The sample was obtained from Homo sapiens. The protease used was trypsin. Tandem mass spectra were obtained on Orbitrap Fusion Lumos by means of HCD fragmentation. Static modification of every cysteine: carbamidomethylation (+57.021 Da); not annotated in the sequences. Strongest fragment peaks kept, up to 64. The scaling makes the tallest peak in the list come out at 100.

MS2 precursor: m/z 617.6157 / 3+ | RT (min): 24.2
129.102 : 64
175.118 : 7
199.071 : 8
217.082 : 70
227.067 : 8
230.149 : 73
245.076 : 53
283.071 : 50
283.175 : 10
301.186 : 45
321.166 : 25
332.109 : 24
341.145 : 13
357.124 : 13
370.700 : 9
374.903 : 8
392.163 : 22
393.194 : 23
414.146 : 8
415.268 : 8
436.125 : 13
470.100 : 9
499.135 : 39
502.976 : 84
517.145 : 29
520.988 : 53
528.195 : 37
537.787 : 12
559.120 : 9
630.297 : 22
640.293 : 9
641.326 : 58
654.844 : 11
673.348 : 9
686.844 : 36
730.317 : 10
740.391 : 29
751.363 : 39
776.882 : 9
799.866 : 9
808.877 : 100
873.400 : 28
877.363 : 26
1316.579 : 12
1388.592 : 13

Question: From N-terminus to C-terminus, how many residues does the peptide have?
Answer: A total of 16 residues.

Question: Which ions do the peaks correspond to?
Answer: {"230.15": "b(2)", "301.19": "b(3)", "641.33": "b(6)", "321.17": "b(6)^2+", "740.39": "b(7)", "370.70": "b(7)^2+", "630.30": "b(11)^2+", "686.84": "b(12)^2+", "751.36": "b(13)^2+", "808.88": "b(14)^2+", "873.40": "b(15)^2+", "217.08": "y(2)-H2O", "332.11": "y(3)-H2O", "283.18": "b(3)-H2O", "799.87": "b(14)-H2O^2+", "227.07": "ED-H2O internal", "245.08": "ED internal", "341.15": "PQD internal"}

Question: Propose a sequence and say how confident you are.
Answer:
- TKAPQDVEM[Oxidation]KDLEDES (prob. 99%)